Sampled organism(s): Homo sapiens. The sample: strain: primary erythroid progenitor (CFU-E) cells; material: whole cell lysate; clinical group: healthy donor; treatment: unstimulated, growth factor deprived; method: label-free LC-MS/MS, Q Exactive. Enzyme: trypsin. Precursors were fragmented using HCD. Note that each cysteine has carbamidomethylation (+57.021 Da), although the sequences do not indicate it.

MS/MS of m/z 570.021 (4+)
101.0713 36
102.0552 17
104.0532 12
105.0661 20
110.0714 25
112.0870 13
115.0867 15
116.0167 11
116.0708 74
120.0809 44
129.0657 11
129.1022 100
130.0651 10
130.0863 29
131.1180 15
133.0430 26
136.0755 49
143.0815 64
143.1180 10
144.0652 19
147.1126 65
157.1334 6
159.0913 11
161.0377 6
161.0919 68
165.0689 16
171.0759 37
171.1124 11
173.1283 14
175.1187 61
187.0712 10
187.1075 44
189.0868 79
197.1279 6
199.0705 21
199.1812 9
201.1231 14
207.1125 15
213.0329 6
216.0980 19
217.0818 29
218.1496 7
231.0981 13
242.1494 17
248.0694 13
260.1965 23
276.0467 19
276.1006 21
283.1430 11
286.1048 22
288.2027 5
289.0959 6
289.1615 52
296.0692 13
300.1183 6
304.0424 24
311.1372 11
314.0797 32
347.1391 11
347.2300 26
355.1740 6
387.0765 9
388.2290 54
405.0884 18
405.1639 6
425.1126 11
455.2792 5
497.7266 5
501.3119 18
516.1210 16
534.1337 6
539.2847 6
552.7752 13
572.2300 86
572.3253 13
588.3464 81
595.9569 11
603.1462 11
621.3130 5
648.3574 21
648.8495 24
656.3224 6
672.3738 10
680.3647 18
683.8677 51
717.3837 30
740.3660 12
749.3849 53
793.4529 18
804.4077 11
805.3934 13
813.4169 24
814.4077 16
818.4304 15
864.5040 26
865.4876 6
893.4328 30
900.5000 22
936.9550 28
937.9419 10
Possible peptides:
#1 STDTSCQMAGLRDTYKDSIK (confidence 0.90)
Formula: C92H153N27O36S2
Backbone bonds with an ion: 10 of 19
Source protein: Kinetochore protein Spc25 (SPC25, Q9HBM1)
Location: 22-41
Neutral mass: 2276.055 Da
Annotated peaks:
- y1-H2O, 129.1022
- b2, 189.0868
- a2, 161.0919
- y1, 147.1126
- y13^2+, 749.3849
- y12^2+, 683.8677
- immonium Y, 136.0755
- b2-H2O, 171.0759
- immonium Q, 101.0713
- y15^2+, 893.4328
- y1-NH3, 130.0863
- y16^2+, 936.9550
- immonium C(cam), 133.0430
- y3, 347.2300
- y14^2+, 813.4169
- y2, 260.1965
- b3-H2O, 286.1048
- y11^2+, 648.3574
- internal AGL, 242.1494
- immonium R-NH3, 112.0870
- immonium M, 104.0532
- y15^3+, 595.9569
- y14-H2O^2+, 804.4077
- b4, 405.1639